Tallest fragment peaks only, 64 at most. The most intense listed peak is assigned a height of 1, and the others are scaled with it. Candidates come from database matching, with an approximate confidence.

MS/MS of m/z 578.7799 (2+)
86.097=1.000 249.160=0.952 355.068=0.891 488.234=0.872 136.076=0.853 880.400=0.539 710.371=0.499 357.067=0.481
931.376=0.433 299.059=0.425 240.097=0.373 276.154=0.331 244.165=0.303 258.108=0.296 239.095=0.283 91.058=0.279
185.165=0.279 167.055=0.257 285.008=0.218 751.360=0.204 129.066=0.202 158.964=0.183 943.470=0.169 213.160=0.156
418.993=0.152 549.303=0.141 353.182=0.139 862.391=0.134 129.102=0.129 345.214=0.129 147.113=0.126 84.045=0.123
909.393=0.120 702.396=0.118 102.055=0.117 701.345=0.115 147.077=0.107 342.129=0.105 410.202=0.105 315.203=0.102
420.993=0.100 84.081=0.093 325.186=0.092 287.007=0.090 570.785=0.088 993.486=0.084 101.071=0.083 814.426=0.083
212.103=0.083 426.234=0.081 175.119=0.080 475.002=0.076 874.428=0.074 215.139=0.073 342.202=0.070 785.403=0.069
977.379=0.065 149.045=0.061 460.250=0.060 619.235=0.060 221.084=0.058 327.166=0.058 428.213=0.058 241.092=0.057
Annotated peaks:
84.045 E-H2O immonium
84.081 K-NH3 immonium
86.097 L/I immonium
102.055 E immonium
129.102 y1-H2O
136.076 Y immonium
147.113 y1
244.165 y2
249.160 a2
345.214 y3
549.303 y5
751.360 y7
862.391 y8-H2O
880.400 y8
993.486 y9
Rank 1: YIESDGFTPK
ID confidence: 95%
PTMs: none
Formula: C53H77N11O18
Precursor error: +0.4 ppm
Intensity explained: 35%
Cleavages seen: 7 of 9
Protein: dolichyl-phosphooligosaccharide-protein glycotransferase (NVIE_025270, A0A060HUN4)
Position in protein: 628-637
Neutral mass: 1155.545 Da

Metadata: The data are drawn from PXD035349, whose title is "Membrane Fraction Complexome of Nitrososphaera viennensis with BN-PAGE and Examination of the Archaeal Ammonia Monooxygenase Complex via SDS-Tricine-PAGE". Sample organism: Nitrososphaera viennensis EN76. Experimental condition: strain: EN76; material: membrane fraction; medium: freshwater medium with ammonium chloride and pyruvate; setting: continuous bioreactor culture; extract: n-dodecyl-beta-D-maltoside solubilised membrane proteins, gel bands. Cleaved with trypsin. Instrument of acquisition: Q Exactive HF. Peaks come from MaxQuant's processed lists, in which most multiply charged fragments are given as 1+.